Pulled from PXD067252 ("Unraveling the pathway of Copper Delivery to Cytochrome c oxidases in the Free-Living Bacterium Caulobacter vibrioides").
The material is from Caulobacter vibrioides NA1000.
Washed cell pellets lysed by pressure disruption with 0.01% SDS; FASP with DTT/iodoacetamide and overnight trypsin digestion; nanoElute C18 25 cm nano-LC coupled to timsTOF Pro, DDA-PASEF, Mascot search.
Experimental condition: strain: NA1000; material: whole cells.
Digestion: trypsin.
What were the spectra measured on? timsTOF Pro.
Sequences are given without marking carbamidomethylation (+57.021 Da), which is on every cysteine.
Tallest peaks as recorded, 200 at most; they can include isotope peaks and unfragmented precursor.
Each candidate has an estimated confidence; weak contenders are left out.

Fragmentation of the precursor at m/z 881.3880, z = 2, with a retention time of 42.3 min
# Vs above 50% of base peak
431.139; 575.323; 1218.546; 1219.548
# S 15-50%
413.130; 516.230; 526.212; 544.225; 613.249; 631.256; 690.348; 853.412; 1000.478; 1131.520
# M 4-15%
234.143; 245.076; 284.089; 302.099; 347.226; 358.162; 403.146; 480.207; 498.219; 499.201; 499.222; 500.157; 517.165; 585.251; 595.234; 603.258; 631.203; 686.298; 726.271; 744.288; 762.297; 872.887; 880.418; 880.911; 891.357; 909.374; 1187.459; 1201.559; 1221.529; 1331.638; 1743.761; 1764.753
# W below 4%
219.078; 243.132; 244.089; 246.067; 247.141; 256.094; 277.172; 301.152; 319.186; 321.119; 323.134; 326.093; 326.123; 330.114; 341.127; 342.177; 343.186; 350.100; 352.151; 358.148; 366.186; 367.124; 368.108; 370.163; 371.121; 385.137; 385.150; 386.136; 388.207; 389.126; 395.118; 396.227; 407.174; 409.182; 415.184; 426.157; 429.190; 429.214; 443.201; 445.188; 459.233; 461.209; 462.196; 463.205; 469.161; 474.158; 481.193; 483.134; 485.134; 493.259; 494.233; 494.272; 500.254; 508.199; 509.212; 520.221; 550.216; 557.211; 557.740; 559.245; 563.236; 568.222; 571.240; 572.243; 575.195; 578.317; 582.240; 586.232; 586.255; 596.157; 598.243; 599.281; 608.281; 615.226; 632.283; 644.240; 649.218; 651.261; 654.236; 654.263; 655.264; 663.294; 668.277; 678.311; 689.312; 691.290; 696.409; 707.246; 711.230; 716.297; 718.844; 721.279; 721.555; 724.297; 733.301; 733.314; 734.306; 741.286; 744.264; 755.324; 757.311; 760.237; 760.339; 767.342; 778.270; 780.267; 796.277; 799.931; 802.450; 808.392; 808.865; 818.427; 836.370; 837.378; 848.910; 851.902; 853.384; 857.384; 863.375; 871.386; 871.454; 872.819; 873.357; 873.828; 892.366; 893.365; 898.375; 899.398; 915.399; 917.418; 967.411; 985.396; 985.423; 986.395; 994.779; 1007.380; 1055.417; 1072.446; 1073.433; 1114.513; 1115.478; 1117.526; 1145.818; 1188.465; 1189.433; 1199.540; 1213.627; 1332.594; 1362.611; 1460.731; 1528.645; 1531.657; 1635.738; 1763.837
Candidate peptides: {"EGDEISMFYDPMISK": "99%"}
Modifications: none | Chemical formula: C77H116N16O27S2 | Theoretical neutral mass: 1760.7637 Da | Precursor mass error: -1.3 ppm | Explained intensity: 66% | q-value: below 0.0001 | Measured neutral mass: 1760.761 Da | Stretches of unproven order: E1-D3, P11-M12, S14-K15
Assigned peaks: 234.143 y2, 347.226 y3, 575.323 y5, 690.348 y6, 853.412 y7, 1000.478 y8, 1131.520 y9, 1218.546 y10, 1331.638 y11, 302.099 b3, 431.139 b4, 544.225 b5, 631.256 b6, 762.297 b7, 909.374 b8, 1072.446 b9, 1187.459 b10, 1528.645 b13, 284.089 b3-H2O, 413.130 b4-H2O, 526.212 b5-H2O, 613.249 b6-H2O, 744.288 b7-H2O, 891.357 b8-H2O, 403.146 a4, 516.230 a5, 603.258 a6, 734.306 a7, 872.887 precursor-NH3²⁺, 219.078 int(SM), 243.132 int(EI), 245.076 int(DE), 358.162 int(DEI), 415.184 int(GDEI), 429.214 int(PMIS), 461.209 int(EISM), 892.366 b8-H2O M+1, 893.365 b8-H2O M+2, 1188.465 b10 M+1, 1219.548 y10 M+1